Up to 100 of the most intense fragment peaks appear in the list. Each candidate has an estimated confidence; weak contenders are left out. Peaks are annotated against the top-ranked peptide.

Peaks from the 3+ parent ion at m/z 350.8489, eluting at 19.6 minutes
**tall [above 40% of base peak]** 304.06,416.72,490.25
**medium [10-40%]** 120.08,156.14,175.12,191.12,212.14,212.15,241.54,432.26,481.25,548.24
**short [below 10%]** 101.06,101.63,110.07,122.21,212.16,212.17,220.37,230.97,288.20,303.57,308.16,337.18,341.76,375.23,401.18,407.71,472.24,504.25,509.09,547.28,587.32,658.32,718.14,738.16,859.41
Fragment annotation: 120.08 is immonium F | 175.12 is y1 | 191.12 is a2 | 288.20 is y2 | 375.23 is y3 | 401.18 is internal RED | 407.71 is y7-18^2 | 416.72 is y7^2 | 432.26 is y4 | 481.25 is y8-18^2 | 490.25 is y8^2 | 504.25 is b4 | 547.28 is y5 | 548.24 is internal FRED | 658.32 is y6-18
Best candidate: AFREDGSLR
Conf.: 0.99
Modifications: none; Formula: C44H71N15O15; Calculated mass: 1049.5254 Da; Mass error: -0.5 ppm; Share of listed intensity explained: 65%; Source protein: Zinc finger protein 114 (ZNF114, Q8NC26); Organism: Homo sapiens; Observed mass: 1049.525 Da

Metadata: Sample species: Homo sapiens. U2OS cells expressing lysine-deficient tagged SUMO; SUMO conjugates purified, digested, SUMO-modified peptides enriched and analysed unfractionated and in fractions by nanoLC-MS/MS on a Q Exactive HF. Recorded for this sample: strain: U2OS; material: cells; method: Q Exactive HF. Digestion: trypsin. The fragmentation method was HCD.